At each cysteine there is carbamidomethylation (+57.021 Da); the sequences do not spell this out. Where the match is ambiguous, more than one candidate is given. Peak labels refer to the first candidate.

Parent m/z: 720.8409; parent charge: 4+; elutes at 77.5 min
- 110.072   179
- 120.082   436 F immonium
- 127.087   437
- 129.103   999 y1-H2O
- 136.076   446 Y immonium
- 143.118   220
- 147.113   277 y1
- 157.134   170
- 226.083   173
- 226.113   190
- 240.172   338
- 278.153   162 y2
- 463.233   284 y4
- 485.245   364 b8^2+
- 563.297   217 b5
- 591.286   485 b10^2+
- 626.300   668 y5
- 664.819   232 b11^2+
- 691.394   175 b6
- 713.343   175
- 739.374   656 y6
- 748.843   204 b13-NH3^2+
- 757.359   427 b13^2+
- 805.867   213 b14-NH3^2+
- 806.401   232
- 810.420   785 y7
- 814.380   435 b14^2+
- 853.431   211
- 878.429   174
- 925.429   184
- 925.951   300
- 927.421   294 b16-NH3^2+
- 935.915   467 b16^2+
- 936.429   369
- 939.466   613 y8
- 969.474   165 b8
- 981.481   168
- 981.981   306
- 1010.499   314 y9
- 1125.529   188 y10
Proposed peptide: YRGSVKDYPDFNANQDAEALYNAMK, firm, 99%
Formula: C126H186N34O42S; Matched intensity: 71%; Protein's organism: Pogona vitticeps; Observed mass: 2879.334 Da; Order not fixed by the main ion series: Y1-V5, D7-Y8, P9-D10, N12-A13, N22-A23

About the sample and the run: Species in the dataset: Anolis carolinensis and Pogona vitticeps. Sample details: material: back skin. enzyme=trypsin. How were the spectra acquired? On Orbitrap Exploris 480, using HCD.